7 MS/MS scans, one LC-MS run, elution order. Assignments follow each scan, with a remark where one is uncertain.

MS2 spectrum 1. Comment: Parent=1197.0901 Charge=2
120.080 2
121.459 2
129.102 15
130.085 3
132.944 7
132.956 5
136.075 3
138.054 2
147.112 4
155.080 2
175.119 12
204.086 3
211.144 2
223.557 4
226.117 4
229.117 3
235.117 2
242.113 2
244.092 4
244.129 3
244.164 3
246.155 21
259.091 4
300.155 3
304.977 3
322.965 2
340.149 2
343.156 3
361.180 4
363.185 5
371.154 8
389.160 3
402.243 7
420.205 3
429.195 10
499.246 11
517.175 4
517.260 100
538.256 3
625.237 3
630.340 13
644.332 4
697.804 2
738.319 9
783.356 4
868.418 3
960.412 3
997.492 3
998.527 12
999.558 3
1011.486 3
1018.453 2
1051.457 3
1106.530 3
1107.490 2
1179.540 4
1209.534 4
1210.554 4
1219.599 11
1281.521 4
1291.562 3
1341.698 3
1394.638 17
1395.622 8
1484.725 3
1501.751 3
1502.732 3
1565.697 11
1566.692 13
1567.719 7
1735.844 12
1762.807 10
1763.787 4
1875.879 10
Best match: VAEEVEPHC[Carbamidomethyl]TELPTGIIPGSEK isolated at M+1 (confidence 99%)
Calculated mass: 2391.1628 Da
Explained peaks:
129.102 y(1)-H2O
130.085 y(1)-NH3
147.112 y(1)
155.080 internal PG
211.144 internal LP
229.117 internal EV
235.117 internal PH
242.113 internal PGS
259.091 internal EE
300.155 b(3)
363.185 y(3)
371.154 internal PGSE
420.205 y(4)
429.195 b(4)
499.246 y(5)-H2O
517.260 y(5)
625.237 internal PHC[Carbamidomethyl]TE
630.340 y(6)
697.804 b(12)^2
738.319 internal PHC[Carbamidomethyl]TEL
868.418 y(16)^2
998.527 y(10)
1051.457 b(9)
1281.521 b(11)
1341.698 y(13)
1394.638 b(12)
1484.725 y(14)-NH3
1501.751 y(14)
1735.844 y(16)
1762.807 b(16)
1875.879 b(17)

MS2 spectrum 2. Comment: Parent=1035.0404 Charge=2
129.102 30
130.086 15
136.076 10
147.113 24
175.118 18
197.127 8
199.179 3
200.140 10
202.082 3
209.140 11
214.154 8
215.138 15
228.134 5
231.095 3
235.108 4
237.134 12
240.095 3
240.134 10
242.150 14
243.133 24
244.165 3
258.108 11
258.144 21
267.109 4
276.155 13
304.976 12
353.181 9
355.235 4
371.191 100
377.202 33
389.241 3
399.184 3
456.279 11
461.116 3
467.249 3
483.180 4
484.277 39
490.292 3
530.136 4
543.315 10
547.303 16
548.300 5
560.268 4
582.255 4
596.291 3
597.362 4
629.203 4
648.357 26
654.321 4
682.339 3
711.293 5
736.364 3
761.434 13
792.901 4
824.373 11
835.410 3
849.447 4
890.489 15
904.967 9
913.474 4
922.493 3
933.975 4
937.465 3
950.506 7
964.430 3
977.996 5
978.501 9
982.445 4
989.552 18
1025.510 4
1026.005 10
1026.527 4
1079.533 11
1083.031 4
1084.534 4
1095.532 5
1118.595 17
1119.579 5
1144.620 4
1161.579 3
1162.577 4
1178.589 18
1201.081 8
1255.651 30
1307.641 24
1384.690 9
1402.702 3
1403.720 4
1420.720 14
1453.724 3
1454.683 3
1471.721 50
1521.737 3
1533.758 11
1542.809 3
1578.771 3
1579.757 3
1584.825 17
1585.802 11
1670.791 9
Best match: IEQLISEHEVEITGLTEK isolated at M+1 (confidence 99%)
Calculated mass: 2067.0736 Da
Explained peaks:
129.102 y(1)-H2O
130.086 y(1)-NH3
147.113 y(1)
214.154 internal QL-CO
215.138 a(2)
231.095 internal TE
240.095 internal EQ-H2O
242.150 internal QL
243.133 b(2)
258.108 internal EQ
258.144 y(2)-H2O
267.109 internal EH
276.155 y(2)
353.181 b(3)-H2O
355.235 internal QLI
371.191 b(3)
377.202 y(3)
456.279 a(4)
467.249 b(4)-NH3
483.180 internal SEHE
484.277 b(4)
490.292 y(4)
547.303 y(5)
597.362 b(5)
648.357 y(6)
654.321 b(11)^2
736.364 y(13)^2
761.434 y(7)
792.901 y(14)^2
849.447 y(15)^2
890.489 y(8)
904.967 y(16)-NH3^2
913.474 y(16)^2
922.493 a(8)
950.506 b(8)
977.996 y(17)^2
978.501 y(17)^2 M+1
989.552 y(9)
1079.533 b(9)
1118.595 y(10)
1161.579 b(10)-NH3
1162.577 b(10)-NH3 M+1
1178.589 b(10)
1255.651 y(11)
1307.641 b(11)
1384.690 y(12)
1402.702 b(12)-H2O
1403.720 b(12)-NH3
1420.720 b(12)
1453.724 y(13)-H2O
1454.683 y(13)-NH3
1471.721 y(13)
1578.771 b(14)
1584.825 y(14)

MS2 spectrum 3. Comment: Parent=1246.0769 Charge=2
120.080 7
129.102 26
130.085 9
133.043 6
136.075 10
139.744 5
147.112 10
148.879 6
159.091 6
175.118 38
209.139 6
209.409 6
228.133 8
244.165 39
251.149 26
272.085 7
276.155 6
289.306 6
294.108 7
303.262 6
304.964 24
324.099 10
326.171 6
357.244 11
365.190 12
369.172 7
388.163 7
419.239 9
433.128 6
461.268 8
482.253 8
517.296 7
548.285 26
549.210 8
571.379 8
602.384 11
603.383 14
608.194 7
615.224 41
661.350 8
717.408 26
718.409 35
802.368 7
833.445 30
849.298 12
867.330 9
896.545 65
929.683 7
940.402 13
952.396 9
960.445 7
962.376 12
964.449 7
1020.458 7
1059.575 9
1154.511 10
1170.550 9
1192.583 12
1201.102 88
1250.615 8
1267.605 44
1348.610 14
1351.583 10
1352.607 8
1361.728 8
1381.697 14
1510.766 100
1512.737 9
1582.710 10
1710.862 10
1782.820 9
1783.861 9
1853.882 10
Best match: ATSSDSC[Carbamidomethyl]ASLPASDEDPEVTLLPK isolated at M+1 (confidence 90%)
Calculated mass: 2489.1479 Da
Explained peaks:
129.102 y(1)-H2O
130.085 y(1)-NH3
133.043 Imm-C(cam)
147.112 y(1)
244.165 y(2)
326.171 internal PEV
357.244 y(3)
549.210 b(6)
571.379 y(5)
615.224 internal PASDED
849.298 b(9)-H2O
867.330 b(9)
896.545 y(8)
962.376 b(10)-H2O
1510.766 y(14)
1710.862 y(16)

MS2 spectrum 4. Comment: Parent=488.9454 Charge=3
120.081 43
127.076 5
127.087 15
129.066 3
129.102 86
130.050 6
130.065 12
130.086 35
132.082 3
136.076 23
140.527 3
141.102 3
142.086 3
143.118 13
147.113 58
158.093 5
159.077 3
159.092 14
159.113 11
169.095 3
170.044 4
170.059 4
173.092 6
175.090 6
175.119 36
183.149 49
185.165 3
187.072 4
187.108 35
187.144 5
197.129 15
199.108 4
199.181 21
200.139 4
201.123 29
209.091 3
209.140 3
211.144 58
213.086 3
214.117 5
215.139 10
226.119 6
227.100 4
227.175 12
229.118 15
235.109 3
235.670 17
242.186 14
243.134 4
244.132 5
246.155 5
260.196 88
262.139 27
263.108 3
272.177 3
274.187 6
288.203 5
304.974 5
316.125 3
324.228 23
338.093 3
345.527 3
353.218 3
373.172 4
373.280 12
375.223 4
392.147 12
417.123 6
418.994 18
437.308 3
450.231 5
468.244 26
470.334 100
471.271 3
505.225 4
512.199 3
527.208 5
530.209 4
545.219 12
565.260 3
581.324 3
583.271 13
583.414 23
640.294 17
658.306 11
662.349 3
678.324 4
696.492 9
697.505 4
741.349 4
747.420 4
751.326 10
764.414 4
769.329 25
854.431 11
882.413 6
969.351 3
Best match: ELKDN[Ammonia-loss]GELLPILK (confidence 75%); other (confidence 25%)
Explained peaks:
129.102 y(1)-H2O
130.086 y(1)-NH3
147.113 y(1)
187.144 y(3)^2
215.139 a(2)
235.670 y(4)^2
242.186 y(2)-H2O
243.134 b(2)
260.196 y(2)
324.228 internal LLP
353.218 b(3)-H2O
373.280 y(3)
437.308 internal LLPI
468.244 b(4)-H2O
470.334 y(4)
565.260 b(5)-H2O
583.271 b(5)
583.414 y(5)
640.294 b(6)
696.492 y(6)
751.326 b(7)-H2O
769.329 b(7)
882.413 b(8)

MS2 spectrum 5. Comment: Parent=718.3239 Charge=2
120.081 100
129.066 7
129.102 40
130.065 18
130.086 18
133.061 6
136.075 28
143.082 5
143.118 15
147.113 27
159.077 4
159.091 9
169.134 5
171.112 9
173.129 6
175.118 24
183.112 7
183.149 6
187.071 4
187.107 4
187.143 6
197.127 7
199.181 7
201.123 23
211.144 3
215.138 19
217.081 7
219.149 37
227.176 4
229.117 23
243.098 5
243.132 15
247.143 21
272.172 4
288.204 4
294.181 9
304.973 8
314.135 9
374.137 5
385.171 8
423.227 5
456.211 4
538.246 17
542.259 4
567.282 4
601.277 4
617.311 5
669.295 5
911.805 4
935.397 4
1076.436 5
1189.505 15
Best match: VFLDEYMN[Deamidated]EFK (confidence 99%)
Calculated mass: 1434.6377 Da
Explained peaks:
120.081 Imm-F
129.102 y(1)-H2O
130.086 y(1)-NH3
136.075 Imm-Y
147.113 y(1)
201.123 internal LD-CO
219.149 a(2)
229.117 internal LD
247.143 b(2)
294.181 y(2)
423.227 y(3)
538.246 y(4)
669.295 y(5)
1076.436 y(8)
1189.505 y(9)

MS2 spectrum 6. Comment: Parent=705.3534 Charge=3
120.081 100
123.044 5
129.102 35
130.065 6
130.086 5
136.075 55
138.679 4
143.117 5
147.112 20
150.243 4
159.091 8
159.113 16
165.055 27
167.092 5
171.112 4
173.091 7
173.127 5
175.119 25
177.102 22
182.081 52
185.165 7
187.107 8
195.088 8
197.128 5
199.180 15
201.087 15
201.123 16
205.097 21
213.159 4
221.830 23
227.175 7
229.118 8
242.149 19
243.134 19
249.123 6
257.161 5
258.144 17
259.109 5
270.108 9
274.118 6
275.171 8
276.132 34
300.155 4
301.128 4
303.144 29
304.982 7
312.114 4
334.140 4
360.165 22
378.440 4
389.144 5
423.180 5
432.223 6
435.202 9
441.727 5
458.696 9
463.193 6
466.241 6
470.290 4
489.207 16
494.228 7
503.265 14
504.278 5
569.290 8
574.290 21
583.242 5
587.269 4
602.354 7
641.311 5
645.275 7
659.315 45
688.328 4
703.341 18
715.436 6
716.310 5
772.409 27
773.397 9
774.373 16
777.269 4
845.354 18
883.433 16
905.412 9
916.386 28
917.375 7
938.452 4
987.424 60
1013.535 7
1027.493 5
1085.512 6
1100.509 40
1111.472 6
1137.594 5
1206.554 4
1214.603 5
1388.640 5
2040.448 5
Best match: KEEEEAEAALLQLGLEGHF isolated at M+1 (confidence 99%)
Calculated mass: 2112.0375 Da
Explained peaks:
120.081 Imm-F
258.144 b(2)
300.155 internal GLE
303.144 y(2)
360.165 y(3)
423.180 b(7)^2
441.727 y(8)-H2O^2
458.696 b(8)^2
489.207 y(4)
641.311 y(6)-H2O
645.275 b(5)
659.315 y(6)
716.310 b(6)
772.409 y(7)
845.354 b(7)
883.433 y(8)-NH3
916.386 b(8)
987.424 b(9)
1013.535 y(9)
1100.509 b(10)

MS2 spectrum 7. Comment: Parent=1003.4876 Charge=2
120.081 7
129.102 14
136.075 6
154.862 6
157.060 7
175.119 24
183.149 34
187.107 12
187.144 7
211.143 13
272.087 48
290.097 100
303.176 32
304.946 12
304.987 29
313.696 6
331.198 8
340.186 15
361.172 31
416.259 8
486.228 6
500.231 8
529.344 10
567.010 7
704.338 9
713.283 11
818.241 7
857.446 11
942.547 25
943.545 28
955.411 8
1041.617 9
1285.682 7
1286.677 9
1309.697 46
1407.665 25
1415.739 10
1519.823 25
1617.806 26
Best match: SSDVPLPLELLETGGS[Phospho]PSK (confidence 75%); SSDVPLPLELLET[Phospho]GGSPSK (confidence 10%); other (confidence 15%)
Positional isomers that this scan does not fully resolve.
Explained peaks, taking the likeliest candidate:
129.102 y(1)-H2O
157.060 b(2)-H2O
183.149 internal PL-CO
211.143 internal PL
272.087 b(3)-H2O
290.097 b(3)
331.198 y(3)
340.186 internal PLE
704.338 y(13)^2
713.283 y(7)
955.411 y(9)
1309.697 y(13)-H3PO4
1407.665 y(13)
1519.823 y(15)-H3PO4
1617.806 y(15)

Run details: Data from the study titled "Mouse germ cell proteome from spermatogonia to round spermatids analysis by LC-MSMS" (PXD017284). Sample: Mus musculus. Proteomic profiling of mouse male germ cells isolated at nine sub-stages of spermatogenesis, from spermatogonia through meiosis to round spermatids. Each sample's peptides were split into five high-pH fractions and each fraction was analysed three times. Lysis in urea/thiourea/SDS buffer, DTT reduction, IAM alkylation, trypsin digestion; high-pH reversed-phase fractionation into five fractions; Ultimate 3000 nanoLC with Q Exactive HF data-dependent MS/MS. Experimental condition: material: male germ cells; time: round spermatids; fraction: fraction 1. Enzyme used for proteolysis: trypsin. Tandem mass spectra were obtained on Q Exactive HF by means of HCD fragmentation.